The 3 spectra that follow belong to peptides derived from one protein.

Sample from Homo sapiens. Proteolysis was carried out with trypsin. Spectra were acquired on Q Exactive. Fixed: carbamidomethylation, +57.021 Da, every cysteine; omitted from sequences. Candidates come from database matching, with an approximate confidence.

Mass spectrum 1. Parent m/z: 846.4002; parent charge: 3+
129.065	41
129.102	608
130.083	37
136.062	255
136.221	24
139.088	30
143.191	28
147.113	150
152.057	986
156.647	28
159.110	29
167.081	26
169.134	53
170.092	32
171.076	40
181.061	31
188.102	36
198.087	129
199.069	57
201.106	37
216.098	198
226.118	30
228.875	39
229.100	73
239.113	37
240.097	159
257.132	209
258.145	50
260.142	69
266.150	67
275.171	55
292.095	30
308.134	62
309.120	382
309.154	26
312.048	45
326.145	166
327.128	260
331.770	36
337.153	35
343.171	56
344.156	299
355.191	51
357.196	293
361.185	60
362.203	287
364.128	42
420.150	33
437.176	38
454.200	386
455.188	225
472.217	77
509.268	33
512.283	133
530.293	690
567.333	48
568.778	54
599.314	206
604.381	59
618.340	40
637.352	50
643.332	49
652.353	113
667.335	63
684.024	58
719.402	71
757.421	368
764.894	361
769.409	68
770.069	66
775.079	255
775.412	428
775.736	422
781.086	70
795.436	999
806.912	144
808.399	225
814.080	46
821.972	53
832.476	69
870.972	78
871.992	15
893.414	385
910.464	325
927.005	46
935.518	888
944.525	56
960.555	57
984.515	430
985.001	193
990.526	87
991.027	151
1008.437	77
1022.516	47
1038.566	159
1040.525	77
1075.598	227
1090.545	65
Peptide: QSQQPMKPIS[+79.9663]PVKDPVS[+79.9663]PASQK - 0.99
Assigned peaks: 147.11 -> y1 +K; 275.17 -> y2 +Q; 362.20 -> y3 +S; 530.29 -> y5 +PA; 893.41 -> y8 +PVS[+79.9663]; 1008.44 -> y9 +D; 216.10 -> b2 +QS; 344.16 -> b3 +Q; 472.22 -> b4 +Q; 129.10 -> y1-H2O; 258.15 -> y2-NH3; 512.28 -> y5-H2O; 599.31 -> y6-H3PO4; 795.44 -> y8-H3PO4; 910.46 -> y9-H3PO4; 1038.57 -> y10-H3PO4; 198.09 -> b2-H2O; 199.07 -> b2-NH3; 326.15 -> b3-H2O; 327.13 -> b3-NH3; 454.20 -> b4-H2O; 455.19 -> b4-NH3; 188.10 -> a2; 201.11 -> int(PM-CO); 226.12 -> int(QP); 229.10 -> int(PM); 260.14 -> int(MK); 357.20 -> int(PMK); 364.13 -> int(S[+79.9663]PV); 567.33 -> int(PMKPI)

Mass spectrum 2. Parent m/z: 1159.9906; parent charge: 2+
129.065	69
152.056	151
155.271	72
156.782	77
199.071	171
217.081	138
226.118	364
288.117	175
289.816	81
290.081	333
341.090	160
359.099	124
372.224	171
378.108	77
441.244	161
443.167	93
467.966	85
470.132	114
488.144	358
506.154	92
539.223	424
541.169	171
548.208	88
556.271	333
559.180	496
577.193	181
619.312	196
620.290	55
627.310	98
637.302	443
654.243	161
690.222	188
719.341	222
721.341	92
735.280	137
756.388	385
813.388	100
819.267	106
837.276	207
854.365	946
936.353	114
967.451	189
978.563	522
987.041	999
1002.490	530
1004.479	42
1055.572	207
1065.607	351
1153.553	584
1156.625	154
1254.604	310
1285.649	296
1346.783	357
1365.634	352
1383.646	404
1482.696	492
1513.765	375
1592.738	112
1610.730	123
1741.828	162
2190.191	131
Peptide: ECSEAMEVETSVISIDS[+79.9663]PQK - 0.99
Assigned peaks: 372.22 -> y3 +PQK; 539.22 -> y4 +S[+79.9663]; 654.24 -> y5 +D; 854.37 -> y7 +SI; 967.45 -> y8 +I; 1153.55 -> y10 +SV; 1254.60 -> y11 +T; 1383.65 -> y12 +E; 1482.70 -> y13 +V; 290.08 -> b2 +EC; 506.15 -> b4 +SE; 577.19 -> b5 +A; 837.28 -> b7 +ME; 936.35 -> b8 +V; 441.24 -> y4-H3PO4; 556.27 -> y5-H3PO4; 756.39 -> y7-H3PO4; 1055.57 -> y10-H3PO4; 1156.63 -> y11-H3PO4; 1365.63 -> y12-H2O; 1513.77 -> y14-H3PO4; 359.10 -> b3-H2O; 488.14 -> b4-H2O; 559.18 -> b5-H2O; 690.22 -> b6-H2O; 819.27 -> b7-H2O; 199.07 -> int(SE-H2O); 217.08 -> int(SE); 226.12 -> int(PQ); 288.12 -> int(SEA)

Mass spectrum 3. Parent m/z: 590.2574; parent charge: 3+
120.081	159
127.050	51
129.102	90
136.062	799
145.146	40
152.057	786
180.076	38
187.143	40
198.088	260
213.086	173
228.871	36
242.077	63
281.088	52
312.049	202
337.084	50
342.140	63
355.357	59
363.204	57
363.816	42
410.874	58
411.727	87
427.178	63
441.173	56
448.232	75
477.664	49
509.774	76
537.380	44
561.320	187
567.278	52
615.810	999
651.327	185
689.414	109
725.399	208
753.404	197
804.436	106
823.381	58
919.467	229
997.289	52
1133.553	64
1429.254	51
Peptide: GDS[+79.9663]GAAPDVDDKLCLR - 0.99
Assigned peaks: 448.23 -> y3 +CLR; 561.32 -> y4 +L; 689.41 -> y5 +K; 804.44 -> y6 +D; 919.47 -> y7 +D; 509.77 -> y8^2+ +V; 1133.55 -> y9 +D; 567.28 -> y9^2+; 615.81 -> y10^2+ +P; 651.33 -> y11^2+ +A; 242.08 -> b3-H3PO4; 441.17 -> b6-H3PO4; 427.18 -> int(PDVD)

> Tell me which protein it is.
TP53-binding protein 1 (TP53BP1, Q12888).